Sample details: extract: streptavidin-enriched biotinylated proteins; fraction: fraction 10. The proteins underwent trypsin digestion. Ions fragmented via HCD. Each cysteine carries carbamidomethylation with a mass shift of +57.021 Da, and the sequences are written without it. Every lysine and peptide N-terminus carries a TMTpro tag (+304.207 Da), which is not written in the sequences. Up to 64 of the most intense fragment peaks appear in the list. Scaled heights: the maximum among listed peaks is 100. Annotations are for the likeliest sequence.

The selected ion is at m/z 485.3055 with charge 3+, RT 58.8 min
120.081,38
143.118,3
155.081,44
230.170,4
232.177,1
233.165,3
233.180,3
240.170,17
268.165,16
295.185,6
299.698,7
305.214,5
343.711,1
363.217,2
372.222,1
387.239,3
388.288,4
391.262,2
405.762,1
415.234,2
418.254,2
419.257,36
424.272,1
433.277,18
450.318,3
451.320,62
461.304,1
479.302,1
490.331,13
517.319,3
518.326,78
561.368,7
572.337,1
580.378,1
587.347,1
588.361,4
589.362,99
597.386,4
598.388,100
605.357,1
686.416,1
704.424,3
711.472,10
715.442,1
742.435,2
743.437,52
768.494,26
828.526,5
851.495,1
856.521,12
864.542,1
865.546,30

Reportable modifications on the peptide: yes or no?
No modifications to list.

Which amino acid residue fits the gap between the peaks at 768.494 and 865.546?
The two peaks differ by 97.052; this matches proline (P), residue mass 97.053.

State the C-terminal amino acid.
Lysine (K).

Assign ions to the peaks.
y1 +K (451.32), y2 +F (598.39), y2^2 (299.70), y3 +I (711.47), y4 +G (768.49), y5 +P (865.55), y5^2 (433.28), b1 +N (419.26), b2 +V (518.33), b3 +A (589.36), b4 +P (686.42), b5 +G (743.44), b6 +I (856.52), y2-18 (580.38), b3-17 (572.34), a1 (391.26), a2 (490.33), a3 (561.37), a5 (715.44), a6 (828.53), prec-18^3 (479.30), internal-PG (155.08), internal-VAP (268.17), internal-PGIF (415.23), imm(F) (120.08), cleaved tag (305.21)

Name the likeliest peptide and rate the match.
NVAPGIFK
Confidence in the match: 0.99

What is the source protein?
Ubiquitin carboxyl-terminal hydrolase 24 (Usp24, B1AY13), residues 2355 to 2362.

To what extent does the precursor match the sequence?
Error in ppm: -0.2 (calculated m/z 485.3056).

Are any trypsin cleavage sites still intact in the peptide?
No, none.